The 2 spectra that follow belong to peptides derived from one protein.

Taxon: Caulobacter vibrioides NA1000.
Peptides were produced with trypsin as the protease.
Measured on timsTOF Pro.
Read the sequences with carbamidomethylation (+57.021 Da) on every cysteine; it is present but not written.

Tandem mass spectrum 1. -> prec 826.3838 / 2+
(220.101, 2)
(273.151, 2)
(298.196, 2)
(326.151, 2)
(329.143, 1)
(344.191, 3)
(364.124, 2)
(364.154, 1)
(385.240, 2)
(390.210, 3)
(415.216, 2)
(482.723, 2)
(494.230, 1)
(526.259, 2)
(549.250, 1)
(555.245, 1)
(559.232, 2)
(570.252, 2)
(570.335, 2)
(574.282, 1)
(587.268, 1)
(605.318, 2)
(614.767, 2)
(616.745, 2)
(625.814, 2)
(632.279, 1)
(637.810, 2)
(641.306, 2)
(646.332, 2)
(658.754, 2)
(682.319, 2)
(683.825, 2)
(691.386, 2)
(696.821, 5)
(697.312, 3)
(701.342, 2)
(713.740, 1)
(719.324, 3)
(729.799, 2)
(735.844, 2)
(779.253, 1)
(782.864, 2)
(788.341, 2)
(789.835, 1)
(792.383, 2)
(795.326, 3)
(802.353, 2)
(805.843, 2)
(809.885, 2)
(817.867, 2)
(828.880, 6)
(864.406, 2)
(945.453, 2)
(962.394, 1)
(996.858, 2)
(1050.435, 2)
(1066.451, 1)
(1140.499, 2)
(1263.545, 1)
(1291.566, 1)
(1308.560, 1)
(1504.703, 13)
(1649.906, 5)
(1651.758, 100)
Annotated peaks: y4 = 526.259, y6 = 788.341, y8 = 1066.451, y10 = 1308.560, y13²⁺ = 782.864, b3 = 273.151, b4 = 344.191, b7 = 701.342, b8 = 864.406, b11 = 1263.545, b11²⁺ = 632.279, b13 = 1504.703, y10-NH3 = 1291.566, b10-NH3²⁺ = 555.245, precursor-NH3²⁺ = 817.867, precursor = 1651.758
Hits:
#1 SKGAIEDYFDHQIE: very high, 99%

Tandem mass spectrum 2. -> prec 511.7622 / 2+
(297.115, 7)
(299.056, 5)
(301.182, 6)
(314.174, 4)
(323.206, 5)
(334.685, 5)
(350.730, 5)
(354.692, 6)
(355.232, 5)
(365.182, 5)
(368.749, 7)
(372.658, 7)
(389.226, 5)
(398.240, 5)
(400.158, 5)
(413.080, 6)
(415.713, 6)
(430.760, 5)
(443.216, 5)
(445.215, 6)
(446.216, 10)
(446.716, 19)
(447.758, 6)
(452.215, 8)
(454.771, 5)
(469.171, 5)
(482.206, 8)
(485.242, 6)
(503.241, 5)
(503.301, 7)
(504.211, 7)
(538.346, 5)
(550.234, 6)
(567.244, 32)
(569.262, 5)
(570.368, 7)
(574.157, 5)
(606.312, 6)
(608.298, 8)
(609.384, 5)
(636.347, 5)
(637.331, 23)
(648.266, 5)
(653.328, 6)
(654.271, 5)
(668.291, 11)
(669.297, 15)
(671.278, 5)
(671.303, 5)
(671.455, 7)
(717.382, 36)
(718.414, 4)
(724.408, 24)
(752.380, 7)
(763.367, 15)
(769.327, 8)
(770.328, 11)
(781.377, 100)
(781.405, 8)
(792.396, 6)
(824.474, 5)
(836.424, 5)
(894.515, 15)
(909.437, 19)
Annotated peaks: y3 = 365.182, y4 = 452.215, y5 = 567.244, y6 = 668.291, y7 = 781.377, y8 = 909.437, b3 = 355.232, y7-H2O = 763.367, y8-H2O²⁺ = 446.216, y8-NH3²⁺ = 446.716, precursor-NH3²⁺ = 503.241
Hits:
#1 IQLTDSM[Oxidation]AK: very high, 99%

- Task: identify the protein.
  UTP--glucose-1-phosphate uridylyltransferase (CCNA_03752, A0A0H3CCD6).

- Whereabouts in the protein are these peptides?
  SKGAIEDYFDHQIE (67-80), IQLTDSMAK (237-245).

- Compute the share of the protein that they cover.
  Coverage = 23/298 residues = 8%.